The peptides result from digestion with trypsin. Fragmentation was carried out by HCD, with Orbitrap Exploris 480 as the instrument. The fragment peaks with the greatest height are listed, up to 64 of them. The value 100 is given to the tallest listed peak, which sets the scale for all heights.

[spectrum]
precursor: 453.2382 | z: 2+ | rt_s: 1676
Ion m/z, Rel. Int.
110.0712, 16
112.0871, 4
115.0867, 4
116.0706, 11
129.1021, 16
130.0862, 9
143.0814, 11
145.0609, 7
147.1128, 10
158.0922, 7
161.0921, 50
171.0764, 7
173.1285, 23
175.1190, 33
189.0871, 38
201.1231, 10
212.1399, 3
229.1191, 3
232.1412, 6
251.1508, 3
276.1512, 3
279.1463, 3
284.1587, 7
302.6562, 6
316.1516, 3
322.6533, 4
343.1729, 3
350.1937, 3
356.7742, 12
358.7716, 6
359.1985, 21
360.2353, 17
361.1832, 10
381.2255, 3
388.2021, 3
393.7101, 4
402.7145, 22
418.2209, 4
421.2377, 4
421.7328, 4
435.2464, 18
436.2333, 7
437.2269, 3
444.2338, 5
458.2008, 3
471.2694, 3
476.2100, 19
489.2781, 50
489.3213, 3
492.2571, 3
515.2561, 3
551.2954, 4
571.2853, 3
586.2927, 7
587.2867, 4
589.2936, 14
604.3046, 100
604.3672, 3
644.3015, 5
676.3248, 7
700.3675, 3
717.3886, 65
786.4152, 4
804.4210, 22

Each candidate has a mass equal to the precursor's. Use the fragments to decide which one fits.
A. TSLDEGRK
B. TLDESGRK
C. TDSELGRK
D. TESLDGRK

TSLDEGRK, choice A. Per candidate, the matched b and y ions number 10 for A, 4 for B, 4 for C and 4 for D.

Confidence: 99%
Peak labels: 112.09 (immonium R-NH3), 129.10 (y1-H2O), 130.09 (y1-NH3), 147.11 (y1), 161.09 (a2), 171.08 (b2-H2O), 173.13 (int(SL-CO)), 189.09 (b2), 201.12 (int(SL)), 229.12 (int(LD)), 284.16 (b3-H2O), 302.66 (y5²⁺), 316.15 (int(SLD)), 343.17 (int(EGR)), 350.19 (y6-H2O²⁺), 359.20 (y6²⁺), 360.24 (y3), 393.71 (y7-H2O²⁺), 402.71 (y7²⁺), 444.23 (parent-H2O²⁺), 458.20 (int(DEGR)), 471.27 (y4-H2O), 489.28 (y4), 586.29 (y5-H2O), 604.30 (y5), 700.37 (y6-NH3), 717.39 (y6), 786.42 (y7-H2O), 804.42 (y7)